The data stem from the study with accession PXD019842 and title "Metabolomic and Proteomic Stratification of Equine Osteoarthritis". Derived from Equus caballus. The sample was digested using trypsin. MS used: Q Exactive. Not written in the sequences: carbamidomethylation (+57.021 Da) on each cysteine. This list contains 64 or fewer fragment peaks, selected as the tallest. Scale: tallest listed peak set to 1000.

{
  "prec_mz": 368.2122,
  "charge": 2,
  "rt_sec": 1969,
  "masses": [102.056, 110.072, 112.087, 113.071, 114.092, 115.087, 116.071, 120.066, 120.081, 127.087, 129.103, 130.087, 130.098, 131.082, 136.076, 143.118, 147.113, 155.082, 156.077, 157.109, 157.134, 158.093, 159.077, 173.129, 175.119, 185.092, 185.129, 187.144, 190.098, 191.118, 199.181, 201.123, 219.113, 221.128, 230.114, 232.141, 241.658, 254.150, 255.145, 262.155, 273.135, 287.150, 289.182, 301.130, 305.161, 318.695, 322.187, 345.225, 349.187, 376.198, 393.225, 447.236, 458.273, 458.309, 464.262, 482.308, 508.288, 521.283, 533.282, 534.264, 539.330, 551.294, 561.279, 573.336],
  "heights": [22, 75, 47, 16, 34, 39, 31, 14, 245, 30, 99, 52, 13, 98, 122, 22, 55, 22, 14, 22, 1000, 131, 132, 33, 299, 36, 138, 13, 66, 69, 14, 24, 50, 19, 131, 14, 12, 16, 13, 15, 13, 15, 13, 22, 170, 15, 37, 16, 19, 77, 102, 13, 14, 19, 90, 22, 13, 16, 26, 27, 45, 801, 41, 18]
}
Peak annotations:
y1: 175.119
y2: 322.187
y3: 393.225
y4: 464.262
y5: 551.294
b2: 185.129
y1-H2O: 157.109
y1-NH3: 158.093
y2-NH3: 305.161
y3-NH3: 376.198
y4-NH3: 447.236
y5-H2O: 533.282
y5-NH3: 534.264
b3-H2O: 254.150
a2: 157.134
internal SA-CO: 131.082
internal SA: 159.077
internal IS-CO: 173.129
internal AF-CO: 191.118
internal IS: 201.123
internal AF: 219.113
internal SAA: 230.114
imm. R-NH3: 112.087
imm. F: 120.081
Candidates, best first:
1) AISAAFR, secure
Modified residues: none | Calculated monoisotopic mass: 734.4075 Da | Explained intensity: 76% | Cleavages seen: 5 of 6 | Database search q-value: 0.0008 | Neutral mass: 734.410 Da